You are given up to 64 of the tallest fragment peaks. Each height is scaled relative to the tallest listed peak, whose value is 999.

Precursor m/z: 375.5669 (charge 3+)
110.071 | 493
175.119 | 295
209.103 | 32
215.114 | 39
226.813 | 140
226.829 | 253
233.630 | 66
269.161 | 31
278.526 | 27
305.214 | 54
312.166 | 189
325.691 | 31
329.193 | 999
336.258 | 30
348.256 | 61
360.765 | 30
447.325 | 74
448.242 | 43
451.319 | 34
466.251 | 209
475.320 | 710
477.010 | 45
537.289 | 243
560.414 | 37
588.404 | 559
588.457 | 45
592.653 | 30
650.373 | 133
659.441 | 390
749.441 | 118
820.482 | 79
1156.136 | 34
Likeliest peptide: (tmtpro)-AVLAHPGR (confident, 99%)
Modifications: a TMTpro tag on the N-terminus
Elemental formula: C44[13C]7H86N14[15N]2O12
Matched intensity: 86%
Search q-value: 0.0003
What each peak is:
ion	m/z
H immonium	110.071
y(1)	175.119
internal-AH	209.103
y(2)-NH3	215.114
y(4)(2+)	233.630
intact tag	305.214
y(3)-NH3	312.166
y(6)(2+)	325.691
y(3)	329.193
a(1)	348.256
a(2)	447.325
y(4)-H2O	448.242
y(4)	466.251
b(2)	475.320
y(5)	537.289
a(3)	560.414
b(3)	588.404
y(6)	650.373
b(4)	659.441
y(7)	749.441

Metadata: The digest was prepared with trypsin. Instrument for these spectra: Orbitrap Fusion Lumos.